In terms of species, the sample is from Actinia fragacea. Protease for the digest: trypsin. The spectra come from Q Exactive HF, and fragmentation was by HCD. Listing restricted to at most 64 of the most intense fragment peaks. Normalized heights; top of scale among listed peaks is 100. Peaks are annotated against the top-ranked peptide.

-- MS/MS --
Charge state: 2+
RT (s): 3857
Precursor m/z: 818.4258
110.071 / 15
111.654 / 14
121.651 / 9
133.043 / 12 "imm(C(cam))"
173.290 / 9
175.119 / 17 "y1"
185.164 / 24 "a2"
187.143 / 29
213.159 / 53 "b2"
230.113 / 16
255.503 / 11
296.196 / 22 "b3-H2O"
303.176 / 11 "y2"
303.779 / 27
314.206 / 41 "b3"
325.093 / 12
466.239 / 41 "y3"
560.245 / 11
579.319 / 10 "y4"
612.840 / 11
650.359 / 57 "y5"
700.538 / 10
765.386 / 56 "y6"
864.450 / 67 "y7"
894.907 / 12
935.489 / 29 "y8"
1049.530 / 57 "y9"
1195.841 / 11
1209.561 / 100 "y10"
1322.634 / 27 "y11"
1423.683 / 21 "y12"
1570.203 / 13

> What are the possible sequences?
  VLTLC[Carbamidomethyl]NAVDAIYQR, high, 99%

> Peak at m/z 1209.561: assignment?
You are looking at y10 at m/z 1209.561, which corresponds to the last 10 residues (CNAVDAIYQR), charge 1+.

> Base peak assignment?
The annotation at m/z 1209.561 is y10, which stands for the last 10 residues (CNAVDAIYQR), charge 1+.

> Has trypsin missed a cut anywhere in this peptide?
None.

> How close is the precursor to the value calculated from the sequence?
Theoretical m/z = 818.4298, thus error = -4.9 ppm.